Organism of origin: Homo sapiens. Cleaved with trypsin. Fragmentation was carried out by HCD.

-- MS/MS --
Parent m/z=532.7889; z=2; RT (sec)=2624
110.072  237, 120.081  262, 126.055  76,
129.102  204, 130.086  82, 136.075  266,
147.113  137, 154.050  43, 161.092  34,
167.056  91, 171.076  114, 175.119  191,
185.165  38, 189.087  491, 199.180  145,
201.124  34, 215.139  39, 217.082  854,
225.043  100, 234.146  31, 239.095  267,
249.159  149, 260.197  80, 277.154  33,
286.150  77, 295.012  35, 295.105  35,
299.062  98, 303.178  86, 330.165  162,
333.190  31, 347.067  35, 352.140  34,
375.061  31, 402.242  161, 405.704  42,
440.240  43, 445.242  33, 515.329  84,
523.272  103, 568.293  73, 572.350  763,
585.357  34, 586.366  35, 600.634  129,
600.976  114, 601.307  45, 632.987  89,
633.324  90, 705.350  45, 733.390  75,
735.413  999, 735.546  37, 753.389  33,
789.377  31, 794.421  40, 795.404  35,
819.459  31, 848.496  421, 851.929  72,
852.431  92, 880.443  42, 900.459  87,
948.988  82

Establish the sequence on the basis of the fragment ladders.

The 2+ precursor at m/z 532.7889 corresponds to a neutral mass of 1063.563 Da.

From a start of water plus a proton (19.018), the y ions read from the C-terminal end:
y1 175.119: +156.101 = R
y2 303.178: +128.059 = Q
y3 402.242: +99.064 = V
y4 515.329: +113.087 = L/I
y5 572.350: +57.021 = G
y6 735.413: +163.063 = Y
y7 848.496: +113.083 = L/I
Last y ion to whole peptide (MH+): 216.07 = perhaps D + T, or E + S (order unknown)

b ions read from the N-terminal end; the starting point is a proton (1.007):
b2 217.082: +216.075 = perhaps D + T, or E + S (order unknown)
b3 330.165: +113.083 = L/I

Putting the steps together: <216.075>LYGLVQR. This is not a full sequence. L is written for L/I.

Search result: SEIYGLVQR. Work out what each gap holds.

Gap 216.075 -> SE (216.075)
Peptide mass: 1063.566 Da (calculated).

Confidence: 99%
Assigned peaks: 735.413 (y6); 217.082 (b2); 572.350 (y5); 189.087 (a2); 848.496 (y7); 136.075 (Imm-Y); 175.119 (y1); 330.165 (b3); 402.242 (y3); 249.159 (internal-IY-CO); 303.178 (y2); 515.329 (y4); 286.150 (y2-NH3); 277.154 (internal-IY)